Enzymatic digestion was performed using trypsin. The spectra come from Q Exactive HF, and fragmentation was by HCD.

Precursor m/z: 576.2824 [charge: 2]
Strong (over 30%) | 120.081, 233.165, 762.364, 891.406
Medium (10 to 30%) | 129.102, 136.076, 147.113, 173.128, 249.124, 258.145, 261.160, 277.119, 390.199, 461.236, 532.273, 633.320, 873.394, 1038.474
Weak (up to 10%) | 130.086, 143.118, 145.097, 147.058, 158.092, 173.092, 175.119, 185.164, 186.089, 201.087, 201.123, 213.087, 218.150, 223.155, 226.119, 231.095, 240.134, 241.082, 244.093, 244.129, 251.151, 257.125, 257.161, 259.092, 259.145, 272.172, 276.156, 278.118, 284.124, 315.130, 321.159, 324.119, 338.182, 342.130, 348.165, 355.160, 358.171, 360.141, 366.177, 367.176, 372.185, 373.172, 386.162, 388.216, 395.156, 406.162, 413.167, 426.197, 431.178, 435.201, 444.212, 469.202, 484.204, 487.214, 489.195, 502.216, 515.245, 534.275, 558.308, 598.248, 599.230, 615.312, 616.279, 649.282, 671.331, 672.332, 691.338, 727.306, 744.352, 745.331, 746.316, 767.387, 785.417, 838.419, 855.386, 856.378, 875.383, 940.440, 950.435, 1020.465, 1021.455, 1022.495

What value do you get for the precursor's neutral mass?
Mass (neutral) 1150.550 Da, computed as (m/z − 1.00728) × 2.

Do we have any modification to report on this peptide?
No modification to report.

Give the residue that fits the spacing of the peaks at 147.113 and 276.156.
The step is 129.043; glutamate (E) has residue mass 129.043 and matches it.

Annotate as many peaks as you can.
147.113  y1 +K
276.156  y2 +E
461.236  y4 +AN
532.273  y5 +A
633.320  y6 +T
891.406  y8 +EE
1038.474  y9 +F
261.160  b2 +IF
390.199  b3 +E
762.364  b7
129.102  y1-H2O
130.086  y1-NH3
258.145  y2-H2O
372.185  y3-H2O
373.172  y3-NH3
444.212  y4-NH3
515.245  y5-NH3
615.312  y6-H2O
745.331  y7-NH3
873.394  y8-H2O
1020.465  y9-H2O
1021.455  y9-NH3
744.352  b7-H2O
233.165  a2
145.097  int TA-CO
158.092  int AN-CO
173.092  int TA
186.089  int AN
213.087  int ET-H2O
226.119  int TAA-H2O
231.095  int ET
241.082  int EE-H2O
244.093  int NE
244.129  int TAA
249.124  int FE-CO
257.125  int AAN
259.092  int EE
277.119  int FE
315.130  int ANE
342.130  int EET-H2O
358.171  int TAAN
360.141  int EET
406.162  int FEE
431.178  int EETA
120.081  immonium F

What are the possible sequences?
IFEETAANEK
Confidence in the match: 99%

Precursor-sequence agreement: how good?
Calc. m/z 576.2826, error -0.3 ppm.